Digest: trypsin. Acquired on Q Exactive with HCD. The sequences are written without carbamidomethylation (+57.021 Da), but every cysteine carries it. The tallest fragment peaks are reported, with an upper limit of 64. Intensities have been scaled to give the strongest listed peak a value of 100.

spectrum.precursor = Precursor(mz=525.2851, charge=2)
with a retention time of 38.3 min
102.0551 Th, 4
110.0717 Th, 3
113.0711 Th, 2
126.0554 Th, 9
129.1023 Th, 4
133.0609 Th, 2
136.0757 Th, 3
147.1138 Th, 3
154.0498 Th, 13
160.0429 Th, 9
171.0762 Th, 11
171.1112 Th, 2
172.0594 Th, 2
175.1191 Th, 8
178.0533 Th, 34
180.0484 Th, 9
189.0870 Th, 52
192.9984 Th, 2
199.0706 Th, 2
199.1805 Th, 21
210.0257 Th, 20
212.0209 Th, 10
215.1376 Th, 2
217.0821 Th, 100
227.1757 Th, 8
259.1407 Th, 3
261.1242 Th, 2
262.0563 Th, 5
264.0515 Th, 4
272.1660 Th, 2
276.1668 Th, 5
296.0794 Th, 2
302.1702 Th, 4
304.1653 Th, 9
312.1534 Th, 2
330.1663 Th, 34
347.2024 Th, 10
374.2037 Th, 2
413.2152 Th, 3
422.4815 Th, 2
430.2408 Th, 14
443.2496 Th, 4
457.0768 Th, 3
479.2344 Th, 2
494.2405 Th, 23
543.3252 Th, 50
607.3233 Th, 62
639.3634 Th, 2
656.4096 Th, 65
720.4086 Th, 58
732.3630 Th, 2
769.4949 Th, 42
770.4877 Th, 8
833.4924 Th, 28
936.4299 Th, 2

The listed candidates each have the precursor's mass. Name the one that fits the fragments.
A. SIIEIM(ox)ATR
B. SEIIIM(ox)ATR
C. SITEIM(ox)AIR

Option B. How many b and y ions does each candidate match? 7 for A, 11 for B and 2 for C.

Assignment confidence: 99%
Fragment assignments:
102.0551: imm(E)
175.1191: y1
189.0870: a2
199.0706: b2-H2O
199.1805: II-CO internal
217.0821: b2
227.1757: II internal
259.1407: y2-NH3
272.1660: y5-CH4SO²⁺
276.1668: y2
302.1702: a3
304.1653: y5²⁺
312.1534: b3-H2O
330.1663: b3
347.2024: y3
430.2408: y4-CH4SO
443.2496: b4
494.2405: y4
543.3252: y5-CH4SO
607.3233: y5
656.4096: y6-CH4SO
720.4086: y6
769.4949: y7-CH4SO
833.4924: y7